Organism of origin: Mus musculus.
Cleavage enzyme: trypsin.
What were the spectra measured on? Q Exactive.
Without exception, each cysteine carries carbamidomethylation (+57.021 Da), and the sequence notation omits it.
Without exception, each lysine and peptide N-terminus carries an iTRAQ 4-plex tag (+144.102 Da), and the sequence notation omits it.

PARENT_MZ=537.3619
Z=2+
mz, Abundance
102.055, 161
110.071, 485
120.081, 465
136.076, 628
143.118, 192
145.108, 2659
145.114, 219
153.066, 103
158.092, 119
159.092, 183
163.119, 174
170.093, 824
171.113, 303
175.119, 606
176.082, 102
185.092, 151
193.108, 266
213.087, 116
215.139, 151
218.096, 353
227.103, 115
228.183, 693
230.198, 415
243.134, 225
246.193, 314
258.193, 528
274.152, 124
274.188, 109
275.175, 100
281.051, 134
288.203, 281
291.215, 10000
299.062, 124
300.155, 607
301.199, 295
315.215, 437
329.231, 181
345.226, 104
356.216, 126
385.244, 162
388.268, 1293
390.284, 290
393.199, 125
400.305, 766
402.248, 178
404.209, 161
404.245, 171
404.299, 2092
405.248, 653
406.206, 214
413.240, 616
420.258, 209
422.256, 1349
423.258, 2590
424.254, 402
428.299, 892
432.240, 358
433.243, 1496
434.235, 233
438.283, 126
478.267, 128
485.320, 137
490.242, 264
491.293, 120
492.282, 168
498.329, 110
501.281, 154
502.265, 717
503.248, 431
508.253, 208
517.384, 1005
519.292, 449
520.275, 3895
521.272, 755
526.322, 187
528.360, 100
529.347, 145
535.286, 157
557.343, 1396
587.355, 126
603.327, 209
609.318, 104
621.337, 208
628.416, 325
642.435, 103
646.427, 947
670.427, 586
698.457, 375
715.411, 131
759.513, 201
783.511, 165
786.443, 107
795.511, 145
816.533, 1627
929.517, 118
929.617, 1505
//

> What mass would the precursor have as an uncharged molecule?
1072.709 Da = 2 × (m/z − 1.00728).

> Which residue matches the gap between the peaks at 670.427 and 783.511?
The match is leucine or isoleucine (L/I): gap 113.084, residue mass 113.084.

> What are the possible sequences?
#1 IGIEIIK (confidence 0.99)

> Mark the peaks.
m/z 102.055: E immonium
m/z 145.108: tag ion
m/z 230.198: a1
m/z 258.193: b1
m/z 274.188: y1-NH3
m/z 291.215: y1
m/z 300.155: int GIE
m/z 315.215: b2
m/z 356.216: int IEI
m/z 400.305: a3
m/z 404.299: y2
m/z 413.240: int GIEI
m/z 428.299: b3
m/z 517.384: y3
m/z 528.360: prec-H2O^2
m/z 529.347: a4
m/z 557.343: b4
m/z 628.416: y4-H2O
m/z 642.435: a5
m/z 646.427: y4
m/z 670.427: b5
m/z 759.513: y5
m/z 783.511: b6
m/z 816.533: y6

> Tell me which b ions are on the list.
b1, b2, b3, b4, b5 and b6.

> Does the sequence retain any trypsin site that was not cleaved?
No.